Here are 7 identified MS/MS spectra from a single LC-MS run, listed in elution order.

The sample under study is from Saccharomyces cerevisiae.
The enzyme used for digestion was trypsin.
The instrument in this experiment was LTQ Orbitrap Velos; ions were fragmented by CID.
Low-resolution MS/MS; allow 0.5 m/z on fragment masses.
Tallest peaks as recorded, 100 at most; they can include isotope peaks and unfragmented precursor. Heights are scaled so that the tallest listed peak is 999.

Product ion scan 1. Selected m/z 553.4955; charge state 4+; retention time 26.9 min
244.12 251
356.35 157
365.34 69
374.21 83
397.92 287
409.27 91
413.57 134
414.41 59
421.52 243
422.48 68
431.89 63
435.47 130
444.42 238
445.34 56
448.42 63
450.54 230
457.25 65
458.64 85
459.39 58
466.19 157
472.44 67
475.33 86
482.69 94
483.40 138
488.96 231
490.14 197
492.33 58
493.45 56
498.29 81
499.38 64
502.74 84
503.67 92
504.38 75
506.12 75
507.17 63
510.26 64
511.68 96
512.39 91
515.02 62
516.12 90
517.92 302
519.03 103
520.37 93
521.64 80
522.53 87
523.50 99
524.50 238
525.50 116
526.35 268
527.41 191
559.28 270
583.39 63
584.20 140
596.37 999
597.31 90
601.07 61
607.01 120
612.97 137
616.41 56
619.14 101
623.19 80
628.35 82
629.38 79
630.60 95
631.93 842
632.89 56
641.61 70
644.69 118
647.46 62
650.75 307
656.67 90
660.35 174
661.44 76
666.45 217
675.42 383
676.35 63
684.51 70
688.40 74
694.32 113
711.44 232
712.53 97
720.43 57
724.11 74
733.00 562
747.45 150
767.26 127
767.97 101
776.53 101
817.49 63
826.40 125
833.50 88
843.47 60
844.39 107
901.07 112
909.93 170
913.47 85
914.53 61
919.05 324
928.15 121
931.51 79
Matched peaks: 596.37 (b10^2), 631.93 (b11^2), 733.00 (b13^2), 675.42 (b12^2), 919.05 (b17-18^2), 517.92 (b14^3), 559.28 (y5), 244.12 (y2), 660.35 (y6), 747.45 (y7), 928.15 (b17^2), 844.39 (y8-18), 776.53 (b14^2), 409.27 (b7^2), 931.51 (y9-18), 661.44 (y6 iso1), 688.40 (b6), 817.49 (b7)
Top hit: VGQHEHEVC[Carbamidomethyl]DASDSTDSIPK (prob. 0.99)
PTMs: carbamidomethylation on C9

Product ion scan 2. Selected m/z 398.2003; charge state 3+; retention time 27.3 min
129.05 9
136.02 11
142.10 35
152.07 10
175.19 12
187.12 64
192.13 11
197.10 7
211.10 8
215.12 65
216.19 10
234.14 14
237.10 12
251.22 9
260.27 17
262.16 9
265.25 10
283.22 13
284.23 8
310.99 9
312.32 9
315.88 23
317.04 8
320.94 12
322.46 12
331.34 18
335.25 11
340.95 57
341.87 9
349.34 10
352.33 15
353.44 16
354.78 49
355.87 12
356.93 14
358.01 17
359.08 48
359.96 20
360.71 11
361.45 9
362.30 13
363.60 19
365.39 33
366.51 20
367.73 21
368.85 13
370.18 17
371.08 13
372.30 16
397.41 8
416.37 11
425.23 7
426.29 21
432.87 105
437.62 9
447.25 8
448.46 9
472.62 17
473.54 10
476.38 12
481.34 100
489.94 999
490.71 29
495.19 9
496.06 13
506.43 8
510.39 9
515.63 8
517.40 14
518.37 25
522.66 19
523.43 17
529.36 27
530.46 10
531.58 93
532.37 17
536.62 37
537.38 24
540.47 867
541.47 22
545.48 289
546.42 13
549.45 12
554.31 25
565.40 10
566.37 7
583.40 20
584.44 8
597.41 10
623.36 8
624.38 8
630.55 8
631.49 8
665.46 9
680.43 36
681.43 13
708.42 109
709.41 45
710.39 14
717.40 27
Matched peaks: 489.94 (y7^2), 540.47 (y8^2), 432.87 (y6^2), 481.34 (y7-17^2), 531.58 (y8-18^2 or y8-17^2), 215.12 (b2), 187.12 (a2), 717.40 (y5), 554.31 (y4), 426.29 (y3)
Top hit: ITNFYQNHR (prob. 0.99)
PTMs: none

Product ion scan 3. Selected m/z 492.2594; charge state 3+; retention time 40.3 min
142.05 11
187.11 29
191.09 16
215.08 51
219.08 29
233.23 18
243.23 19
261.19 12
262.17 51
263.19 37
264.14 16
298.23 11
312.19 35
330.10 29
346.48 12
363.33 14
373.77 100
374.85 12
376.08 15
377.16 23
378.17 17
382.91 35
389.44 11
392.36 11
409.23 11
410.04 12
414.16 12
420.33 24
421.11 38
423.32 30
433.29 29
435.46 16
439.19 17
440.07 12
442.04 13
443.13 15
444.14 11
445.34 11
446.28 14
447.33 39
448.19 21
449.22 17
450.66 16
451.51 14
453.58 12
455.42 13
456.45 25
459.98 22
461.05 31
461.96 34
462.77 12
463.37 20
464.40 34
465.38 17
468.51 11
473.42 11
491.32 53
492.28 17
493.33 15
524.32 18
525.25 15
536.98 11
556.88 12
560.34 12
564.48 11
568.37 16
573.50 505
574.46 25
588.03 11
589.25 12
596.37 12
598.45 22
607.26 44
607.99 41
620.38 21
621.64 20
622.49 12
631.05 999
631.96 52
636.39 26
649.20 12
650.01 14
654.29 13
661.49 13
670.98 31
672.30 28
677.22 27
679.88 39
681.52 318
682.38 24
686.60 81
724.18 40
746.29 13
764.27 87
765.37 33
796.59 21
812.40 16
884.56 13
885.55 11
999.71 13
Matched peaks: 631.05 (y11^2), 573.50 (y10^2), 681.52 (y12^2), 215.08 (b2), 262.17 (y2), 607.26 (b11^2), 312.19 (b3-18), 187.11 (a2), 330.10 (b3), 377.16 (y3)
Top hit: ITDPIRSPAFDSR (prob. 0.99)
PTMs: none

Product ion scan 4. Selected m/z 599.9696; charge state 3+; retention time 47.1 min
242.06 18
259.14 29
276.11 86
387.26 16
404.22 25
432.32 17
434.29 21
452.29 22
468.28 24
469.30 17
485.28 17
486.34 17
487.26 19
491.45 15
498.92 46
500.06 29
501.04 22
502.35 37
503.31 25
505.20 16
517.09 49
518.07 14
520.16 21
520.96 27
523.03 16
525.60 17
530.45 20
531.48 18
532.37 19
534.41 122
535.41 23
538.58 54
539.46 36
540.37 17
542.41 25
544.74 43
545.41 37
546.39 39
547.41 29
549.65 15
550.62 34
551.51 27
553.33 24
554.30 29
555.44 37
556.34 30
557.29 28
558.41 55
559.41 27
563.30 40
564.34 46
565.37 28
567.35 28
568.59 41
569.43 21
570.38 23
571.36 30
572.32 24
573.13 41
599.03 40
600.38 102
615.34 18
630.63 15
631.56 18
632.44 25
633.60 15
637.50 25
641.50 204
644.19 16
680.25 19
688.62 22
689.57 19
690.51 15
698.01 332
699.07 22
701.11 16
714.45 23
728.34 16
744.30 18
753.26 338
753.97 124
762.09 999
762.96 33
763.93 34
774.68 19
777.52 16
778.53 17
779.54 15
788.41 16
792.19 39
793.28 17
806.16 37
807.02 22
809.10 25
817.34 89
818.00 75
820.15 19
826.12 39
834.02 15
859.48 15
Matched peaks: 762.09 (y12^2), 753.26 (y12-17^2 or y12-18^2), 698.01 (y11^2), 641.50 (y10^2), 534.41 (y8^2), 276.11 (b2), 517.09 (b4), 792.19 (y6), 793.28 (y6 iso1), 518.07 (b4 iso1)
Top hit: FQQLVDFQC[Carbamidomethyl]ESLRK (prob. 0.99)
PTMs: carbamidomethylation on C9

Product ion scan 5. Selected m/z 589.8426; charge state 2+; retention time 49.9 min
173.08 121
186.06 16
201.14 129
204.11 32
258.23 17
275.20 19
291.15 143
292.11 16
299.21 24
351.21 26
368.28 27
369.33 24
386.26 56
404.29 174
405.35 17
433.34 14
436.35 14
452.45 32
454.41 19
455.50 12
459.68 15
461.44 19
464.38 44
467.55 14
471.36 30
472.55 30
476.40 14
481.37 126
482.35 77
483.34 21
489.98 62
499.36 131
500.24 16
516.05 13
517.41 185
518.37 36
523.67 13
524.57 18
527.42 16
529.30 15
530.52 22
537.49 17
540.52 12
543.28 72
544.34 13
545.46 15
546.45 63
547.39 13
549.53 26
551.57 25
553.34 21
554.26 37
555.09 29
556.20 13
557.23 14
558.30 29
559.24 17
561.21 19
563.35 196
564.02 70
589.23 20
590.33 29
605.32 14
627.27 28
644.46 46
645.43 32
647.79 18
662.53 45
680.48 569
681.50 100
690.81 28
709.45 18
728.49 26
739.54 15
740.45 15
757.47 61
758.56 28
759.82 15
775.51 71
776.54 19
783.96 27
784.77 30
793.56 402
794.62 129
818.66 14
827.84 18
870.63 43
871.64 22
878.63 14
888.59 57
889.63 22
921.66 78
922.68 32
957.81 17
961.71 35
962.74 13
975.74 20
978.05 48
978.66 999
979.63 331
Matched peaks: 978.66 (y9), 680.48 (y6), 793.56 (y7), 979.63 (y9 iso1), 517.41 (y5), 404.29 (y4), 291.15 (y3), 499.36 (b5), 794.62 (y7 iso1), 201.14 (b2), 481.37 (b5-18), 173.08 (a2), 681.50 (y6 iso1), 921.66 (y8), 757.47 (b7-18), 888.59 (b8), 644.46 (b6-18), 870.63 (b8-18), 518.37 (y5 iso1), 204.11 (y2), 922.68 (y8 iso1), 471.36 (a5), 368.28 (b4-18), 889.63 (b8 iso1), 975.74 (b9), 405.35 (y4 iso1), 500.24 (b5 iso1)
Top hit: SIGQLYIISGK (prob. 0.99)
PTMs: none

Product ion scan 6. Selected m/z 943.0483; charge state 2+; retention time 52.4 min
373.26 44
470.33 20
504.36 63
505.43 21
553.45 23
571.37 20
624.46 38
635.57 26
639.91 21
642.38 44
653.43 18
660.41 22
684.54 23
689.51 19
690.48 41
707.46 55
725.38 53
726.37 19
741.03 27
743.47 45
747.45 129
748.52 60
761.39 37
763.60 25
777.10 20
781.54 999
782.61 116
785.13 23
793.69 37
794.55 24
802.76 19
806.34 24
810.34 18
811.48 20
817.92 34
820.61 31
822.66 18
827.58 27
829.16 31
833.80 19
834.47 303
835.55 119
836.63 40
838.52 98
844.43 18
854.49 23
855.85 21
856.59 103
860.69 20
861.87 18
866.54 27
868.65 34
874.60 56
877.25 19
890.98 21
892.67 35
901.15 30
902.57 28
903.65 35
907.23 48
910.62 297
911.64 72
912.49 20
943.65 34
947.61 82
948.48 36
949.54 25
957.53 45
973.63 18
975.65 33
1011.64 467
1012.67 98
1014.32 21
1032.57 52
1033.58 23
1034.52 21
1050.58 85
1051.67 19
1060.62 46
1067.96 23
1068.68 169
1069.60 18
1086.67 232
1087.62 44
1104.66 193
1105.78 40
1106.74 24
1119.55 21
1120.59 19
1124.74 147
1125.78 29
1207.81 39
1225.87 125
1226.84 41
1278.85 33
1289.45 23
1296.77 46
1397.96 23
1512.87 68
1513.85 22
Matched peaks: 781.54 (y7), 1011.64 (y9), 910.62 (y8), 1086.67 (b11-18), 1104.66 (b11), 1124.74 (y10), 1225.87 (y11), 782.61 (y7 iso1), 856.59 (b9-18), 1012.67 (y9 iso1), 947.61 (a10), 911.64 (y8 iso1), 1512.87 (b15), 874.60 (b9), 1296.77 (y12), 957.53 (b10-18), 743.47 (b8-18), 1087.62 (b11-18 iso1), 642.38 (b7-18), 373.26 (y3), 1226.84 (y11 iso1), 1105.78 (b11 iso1), 1207.81 (y11-18), 761.39 (b8), 892.67 (y8-18), 1278.85 (y12-18), 975.65 (b10), 1125.78 (y10 iso1), 763.60 (y7-18), 1397.96 (y13), 684.54 (y6), 1513.85 (b15 iso1), 660.41 (b7), 571.37 (b6-18), 470.33 (b5-18)
Top hit: ITTATTATLTEPPTIIIK (prob. 0.99)
PTMs: none

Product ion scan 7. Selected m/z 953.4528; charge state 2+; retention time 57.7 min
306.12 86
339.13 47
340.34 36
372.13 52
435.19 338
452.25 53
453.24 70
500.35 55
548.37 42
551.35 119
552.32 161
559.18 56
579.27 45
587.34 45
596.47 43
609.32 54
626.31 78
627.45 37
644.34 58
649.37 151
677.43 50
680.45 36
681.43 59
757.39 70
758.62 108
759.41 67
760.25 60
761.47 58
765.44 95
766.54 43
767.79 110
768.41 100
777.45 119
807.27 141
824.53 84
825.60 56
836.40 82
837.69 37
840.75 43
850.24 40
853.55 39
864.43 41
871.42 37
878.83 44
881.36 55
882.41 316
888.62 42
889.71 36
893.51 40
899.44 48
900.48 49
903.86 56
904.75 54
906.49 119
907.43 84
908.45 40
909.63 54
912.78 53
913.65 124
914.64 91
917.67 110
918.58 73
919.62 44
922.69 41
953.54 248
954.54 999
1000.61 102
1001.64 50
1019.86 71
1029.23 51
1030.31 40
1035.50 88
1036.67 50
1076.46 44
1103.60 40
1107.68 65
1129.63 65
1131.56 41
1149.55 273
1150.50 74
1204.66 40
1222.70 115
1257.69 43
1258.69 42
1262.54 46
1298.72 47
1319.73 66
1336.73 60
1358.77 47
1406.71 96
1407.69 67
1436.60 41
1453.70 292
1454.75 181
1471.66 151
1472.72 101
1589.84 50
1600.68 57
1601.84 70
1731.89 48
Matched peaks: 435.19 (y3), 1453.70 (b13-18), 1149.55 (y9), 1471.66 (b13), 649.37 (y5), 777.45 (y6), 906.49 (y7), 767.79 (y13^2), 1000.61 (b9), 1472.72 (b13 iso1), 1406.71 (y12), 1035.50 (y8), 306.12 (y2), 824.53 (y14^2), 907.43 (y7 iso1), 626.31 (b6-18), 1150.50 (y9 iso1), 757.39 (b7), 1601.84 (b14 iso1), 1407.69 (y12 iso1), 1319.73 (y11), 1129.63 (b10), 644.34 (b6), 1600.68 (b14), 500.35 (b4), 372.13 (b3), 1001.64 (b9 iso1), 1036.67 (y8 iso1), 1731.89 (b15), 1358.77 (b12), 1262.54 (y10), 587.34 (b5), 1257.69 (b11), 1258.69 (b11 iso1), 548.37 (y4), 1131.56 (y9-18), 853.55 (b8-18), 871.42 (b8)
Top hit: [Gln->pyro-Glu]-QFIQSGLNEEQTIEMR (prob. 0.99)
PTMs: cyclisation to pyroglutamate on the N-terminus